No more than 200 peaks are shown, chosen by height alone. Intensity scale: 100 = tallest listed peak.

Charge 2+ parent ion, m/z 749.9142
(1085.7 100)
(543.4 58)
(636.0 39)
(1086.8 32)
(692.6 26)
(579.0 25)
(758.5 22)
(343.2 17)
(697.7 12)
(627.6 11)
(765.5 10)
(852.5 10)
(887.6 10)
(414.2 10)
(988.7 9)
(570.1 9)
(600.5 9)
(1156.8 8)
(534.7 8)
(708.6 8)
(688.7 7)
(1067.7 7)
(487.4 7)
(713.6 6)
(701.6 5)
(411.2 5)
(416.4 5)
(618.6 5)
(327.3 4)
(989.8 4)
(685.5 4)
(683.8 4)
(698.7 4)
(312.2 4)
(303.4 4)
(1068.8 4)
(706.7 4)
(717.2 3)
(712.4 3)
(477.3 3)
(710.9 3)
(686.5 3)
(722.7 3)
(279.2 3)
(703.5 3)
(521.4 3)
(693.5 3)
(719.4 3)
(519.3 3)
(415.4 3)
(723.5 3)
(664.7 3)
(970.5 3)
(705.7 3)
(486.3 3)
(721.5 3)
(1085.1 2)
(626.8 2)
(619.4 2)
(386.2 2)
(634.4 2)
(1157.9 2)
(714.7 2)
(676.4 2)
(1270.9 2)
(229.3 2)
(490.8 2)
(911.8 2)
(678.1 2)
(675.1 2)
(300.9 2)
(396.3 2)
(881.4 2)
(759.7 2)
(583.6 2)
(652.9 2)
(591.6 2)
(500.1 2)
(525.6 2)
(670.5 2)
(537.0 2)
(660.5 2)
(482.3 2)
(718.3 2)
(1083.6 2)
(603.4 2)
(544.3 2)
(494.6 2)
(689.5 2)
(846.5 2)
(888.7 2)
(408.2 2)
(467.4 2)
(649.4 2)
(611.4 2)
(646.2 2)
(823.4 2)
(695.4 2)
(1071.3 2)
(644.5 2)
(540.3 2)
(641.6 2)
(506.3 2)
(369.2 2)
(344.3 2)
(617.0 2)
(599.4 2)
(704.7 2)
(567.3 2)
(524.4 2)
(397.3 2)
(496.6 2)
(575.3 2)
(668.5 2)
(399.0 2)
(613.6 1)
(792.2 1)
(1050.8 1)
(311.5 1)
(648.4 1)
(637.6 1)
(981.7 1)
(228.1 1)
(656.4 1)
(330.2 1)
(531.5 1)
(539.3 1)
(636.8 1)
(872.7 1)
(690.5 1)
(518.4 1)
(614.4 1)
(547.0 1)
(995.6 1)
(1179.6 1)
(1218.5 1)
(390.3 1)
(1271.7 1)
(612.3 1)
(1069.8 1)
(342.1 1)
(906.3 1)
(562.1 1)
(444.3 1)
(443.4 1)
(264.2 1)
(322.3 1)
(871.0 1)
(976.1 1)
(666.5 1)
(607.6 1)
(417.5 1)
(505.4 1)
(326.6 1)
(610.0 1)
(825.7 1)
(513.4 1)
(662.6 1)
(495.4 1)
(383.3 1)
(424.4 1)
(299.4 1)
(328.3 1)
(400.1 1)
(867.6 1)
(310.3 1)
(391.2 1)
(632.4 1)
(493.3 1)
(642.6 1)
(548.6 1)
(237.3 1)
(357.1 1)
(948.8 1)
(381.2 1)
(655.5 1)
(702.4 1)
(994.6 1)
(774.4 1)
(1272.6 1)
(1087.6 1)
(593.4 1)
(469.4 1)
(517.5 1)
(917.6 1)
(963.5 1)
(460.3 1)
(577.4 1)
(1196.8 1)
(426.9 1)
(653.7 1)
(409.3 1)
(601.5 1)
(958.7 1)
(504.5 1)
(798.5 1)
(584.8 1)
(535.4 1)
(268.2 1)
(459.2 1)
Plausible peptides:
1) DINAPTEGTLALKR, 0.99
Modified residues: none | Molecular formula: C64H111N19O22 | Precursor mass error: -0.8 ppm | Matched intensity: 55% | Source protein: Signal peptide peptidase SppA, 36K type (sppA, Q1D9H3) | Location: 167-180
Ion assignments:
1085.7	y10
543.4	y10 2+
636.0	y12 2+
1086.8	y10 iso1
692.6	y13 2+
579.0	y11 2+
758.5	y7
343.2	b3
887.6	y8
414.2	b4
988.7	y9
570.1	y11-H2O 2+
600.5	y5
1156.8	y11
1067.7	y10-H2O
487.4	y4
701.6	y6
416.4	y3
989.8	y9 iso1
303.4	y2
415.4	b4 iso1
386.2	a4
1157.9	y11 iso1
1270.9	y12
229.3	b2
396.3	b4-H2O
881.4	b9-H2O
759.7	y7 iso1
888.7	y8 iso1
1271.7	y12 iso1
417.5	y3 iso1
702.4	y6 iso1
601.5	y5 iso1

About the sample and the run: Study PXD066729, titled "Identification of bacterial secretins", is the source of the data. The sample: organism: Myxococcus xanthus; strain: DK1622; material: cell envelope. The digest was prepared with trypsin. These are CID spectra acquired on LTQ Orbitrap Elite. Fragment masses are of low resolution, good to about 0.5 m/z.